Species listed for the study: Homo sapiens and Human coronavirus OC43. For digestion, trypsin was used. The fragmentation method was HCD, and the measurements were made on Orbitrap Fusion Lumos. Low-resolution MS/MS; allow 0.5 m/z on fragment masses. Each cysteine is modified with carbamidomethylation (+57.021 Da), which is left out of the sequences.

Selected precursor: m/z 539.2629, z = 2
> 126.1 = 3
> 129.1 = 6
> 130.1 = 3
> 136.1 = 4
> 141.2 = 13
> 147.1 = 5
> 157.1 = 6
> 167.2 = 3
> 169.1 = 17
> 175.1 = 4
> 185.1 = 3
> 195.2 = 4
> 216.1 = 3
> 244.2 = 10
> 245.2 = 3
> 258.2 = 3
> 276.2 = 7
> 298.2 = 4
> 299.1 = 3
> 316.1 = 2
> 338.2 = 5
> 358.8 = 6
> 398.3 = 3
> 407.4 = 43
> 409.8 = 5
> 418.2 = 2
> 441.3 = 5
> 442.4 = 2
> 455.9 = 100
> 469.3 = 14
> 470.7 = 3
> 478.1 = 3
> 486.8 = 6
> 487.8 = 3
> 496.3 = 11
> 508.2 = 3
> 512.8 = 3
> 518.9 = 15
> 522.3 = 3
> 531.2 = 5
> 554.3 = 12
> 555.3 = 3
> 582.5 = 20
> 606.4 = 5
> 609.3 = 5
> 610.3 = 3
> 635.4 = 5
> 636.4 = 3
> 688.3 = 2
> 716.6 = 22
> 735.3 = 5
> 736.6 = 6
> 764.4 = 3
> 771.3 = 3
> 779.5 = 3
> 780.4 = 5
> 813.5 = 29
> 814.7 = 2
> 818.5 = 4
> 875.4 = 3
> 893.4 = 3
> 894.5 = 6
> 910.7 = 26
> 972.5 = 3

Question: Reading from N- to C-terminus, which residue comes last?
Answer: It is lysine (K).

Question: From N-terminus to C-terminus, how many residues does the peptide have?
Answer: 10 amino acid residues.

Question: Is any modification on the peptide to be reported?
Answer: Modifications to report: none.

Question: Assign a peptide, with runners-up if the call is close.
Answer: SPNGISDYPK
Reliability: 0.99
Other possibilities: none

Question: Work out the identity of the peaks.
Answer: 147.1 is y1, 244.2 is y2, 407.4 is y3, 522.3 is y4, 609.3 is y5, 779.5 is y7, 893.4 is y8, 185.1 is b2, 469.3 is b5, 129.1 is y1-H2O, 875.4 is y8-H2O, 972.5 is y9-H2O, 167.2 is b2-H2O, 338.2 is b4-H2O, 157.1 is a2, 136.1 is Y immonium

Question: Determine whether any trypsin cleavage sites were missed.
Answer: Missed cleavages: none.

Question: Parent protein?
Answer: Sentrin-specific protease 2 (SENP2, Q9HC62, Homo sapiens), residues 123 to 132.

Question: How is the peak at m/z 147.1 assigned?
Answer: Peak m/z 147.1 -> y1: the last residue (K), charge 1+.

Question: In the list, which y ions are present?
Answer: y1, y2, y3, y4, y5, y7 and y8.